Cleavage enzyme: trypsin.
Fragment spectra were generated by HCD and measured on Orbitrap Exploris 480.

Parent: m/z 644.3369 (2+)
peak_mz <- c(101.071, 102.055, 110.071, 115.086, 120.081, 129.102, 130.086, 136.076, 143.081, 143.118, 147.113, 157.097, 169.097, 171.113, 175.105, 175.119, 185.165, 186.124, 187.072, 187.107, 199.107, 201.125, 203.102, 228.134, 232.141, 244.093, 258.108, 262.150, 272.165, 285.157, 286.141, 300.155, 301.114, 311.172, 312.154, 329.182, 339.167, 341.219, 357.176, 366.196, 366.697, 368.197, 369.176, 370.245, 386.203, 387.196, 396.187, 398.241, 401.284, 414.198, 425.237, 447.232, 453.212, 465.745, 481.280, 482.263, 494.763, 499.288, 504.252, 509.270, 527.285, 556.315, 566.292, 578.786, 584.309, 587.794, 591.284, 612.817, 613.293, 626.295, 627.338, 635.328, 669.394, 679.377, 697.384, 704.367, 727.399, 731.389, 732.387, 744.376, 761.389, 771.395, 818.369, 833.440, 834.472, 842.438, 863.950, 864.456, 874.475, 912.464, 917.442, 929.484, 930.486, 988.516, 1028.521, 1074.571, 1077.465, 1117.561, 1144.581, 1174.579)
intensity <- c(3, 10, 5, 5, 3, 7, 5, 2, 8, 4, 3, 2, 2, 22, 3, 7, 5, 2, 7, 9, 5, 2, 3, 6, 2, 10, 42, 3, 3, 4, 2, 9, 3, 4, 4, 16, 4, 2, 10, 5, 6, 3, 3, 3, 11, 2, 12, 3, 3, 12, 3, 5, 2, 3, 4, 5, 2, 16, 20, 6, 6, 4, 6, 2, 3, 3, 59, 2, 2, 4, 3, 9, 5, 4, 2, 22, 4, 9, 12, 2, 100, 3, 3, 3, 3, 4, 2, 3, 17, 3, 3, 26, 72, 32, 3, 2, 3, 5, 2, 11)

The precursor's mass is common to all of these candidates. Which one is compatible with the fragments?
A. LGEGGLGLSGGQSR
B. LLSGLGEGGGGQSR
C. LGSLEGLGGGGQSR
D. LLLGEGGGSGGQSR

LGEGGLGLSGGQSR, choice A. Matched b and y ions stand at 20 for A, 8 for B, 12 for C and 8 for D.

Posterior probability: 0.99
Fragment assignments: 761.39 (y8), 591.28 (y6), 988.52 (y11), 171.11 (b2), 704.37 (y7), 504.25 (y5), 874.48 (y9), 329.18 (a4), 499.29 (a6), 396.19 (b5-H2O), 414.20 (b5), 386.20 (a5), 1174.58 (y13), 357.18 (b4), 102.06 (immonium E), 244.09 (GEG internal), 300.16 (b3), 635.33 (parent-H2O²⁺), 187.07 (GE internal), 175.12 (y1), 566.29 (b7-H2O), 509.27 (b6-H2O), 527.29 (b6), 228.13 (GGL internal), 1117.56 (y12), 447.23 (y4), 669.39 (a8), 143.12 (a2), 679.38 (b8-H2O), 285.16 (GGLG internal), 339.17 (b4-H2O), 301.11 (GEGG internal), 262.15 (y2), 584.31 (b7), 587.79 (y13²⁺), 101.07 (immonium Q), 578.79 (y13-H2O²⁺), 697.38 (b8), 494.76 (y11²⁺), 341.22 (GLGL internal), 201.13 (LS internal)